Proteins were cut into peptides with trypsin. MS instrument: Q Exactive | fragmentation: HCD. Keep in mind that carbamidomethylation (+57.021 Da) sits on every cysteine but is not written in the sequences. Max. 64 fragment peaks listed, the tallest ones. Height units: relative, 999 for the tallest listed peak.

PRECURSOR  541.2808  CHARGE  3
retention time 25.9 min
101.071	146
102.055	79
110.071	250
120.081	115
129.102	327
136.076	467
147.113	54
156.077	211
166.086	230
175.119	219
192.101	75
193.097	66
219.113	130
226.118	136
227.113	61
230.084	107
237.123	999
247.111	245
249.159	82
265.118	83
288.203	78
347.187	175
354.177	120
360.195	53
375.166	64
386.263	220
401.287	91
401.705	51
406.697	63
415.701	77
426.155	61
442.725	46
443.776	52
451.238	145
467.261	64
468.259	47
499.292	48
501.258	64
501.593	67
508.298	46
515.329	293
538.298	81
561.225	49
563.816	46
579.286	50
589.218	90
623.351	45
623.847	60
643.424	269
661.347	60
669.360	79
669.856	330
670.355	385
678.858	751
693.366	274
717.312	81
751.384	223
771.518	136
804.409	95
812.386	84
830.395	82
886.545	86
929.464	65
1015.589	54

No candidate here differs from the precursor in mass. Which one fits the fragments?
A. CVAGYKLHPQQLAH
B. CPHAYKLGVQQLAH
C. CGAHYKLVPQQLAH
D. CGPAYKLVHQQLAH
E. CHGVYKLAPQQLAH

C, CGAHYKLVPQQLAH.

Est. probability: 99%
Ions assigned: imm. Y at 136.076, y(6)+ at 693.366, imm. H at 110.071, y(1)+ at 156.077, y(6)++ at 347.187, imm. Q at 101.071, y(4)-NH3++ at 226.118, int(PQQ) at 354.177, b(5)+ at 589.218, b(7)-H2O+ at 812.386, b(7)+ at 830.395, int(PQQLA) at 538.298, b(6)+ at 717.312, b(7)++ at 415.701, b(8)+ at 929.464, int(PQQL) at 467.261, b(7)-H2O++ at 406.697, y(2)+ at 227.113, b(4)+ at 426.155, y(5)-NH3+ at 579.286, a(5)+ at 561.225, y(4)+ at 468.259